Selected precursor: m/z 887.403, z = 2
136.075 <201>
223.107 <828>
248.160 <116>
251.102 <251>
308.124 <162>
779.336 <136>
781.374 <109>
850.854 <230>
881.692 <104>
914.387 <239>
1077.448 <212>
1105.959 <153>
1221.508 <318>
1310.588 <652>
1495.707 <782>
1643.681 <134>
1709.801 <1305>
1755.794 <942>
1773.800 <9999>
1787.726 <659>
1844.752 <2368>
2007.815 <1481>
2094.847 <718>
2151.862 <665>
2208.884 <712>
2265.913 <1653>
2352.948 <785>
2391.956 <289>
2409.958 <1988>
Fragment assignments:
mz,ion
1773.800,prec
1495.707,y12
1310.588,y10
251.102,a2
136.075,imm Y
308.124,a3
779.336,b6
248.160,y2
781.374,y6
Leading candidate: YDGKWEVDEM(+15.99)KETK [good]
PTMs: oxidation on M10
Chemical formula: C77H116N18O28S
Bonds covered: 5 of 13
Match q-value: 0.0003
Organism: Mus musculus

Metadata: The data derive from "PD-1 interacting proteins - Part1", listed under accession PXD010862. In terms of species, the sample is from Mus musculus. Experimental condition: material: CD4+ effector T cells; extract: Strep-Tactin affinity purification of PD-1 complexes. Enzyme: trypsin. Source instrument: Orbitrap Fusion Lumos. Fragment m/z values are singly charged equivalents where a charge could be assigned, and as recorded otherwise.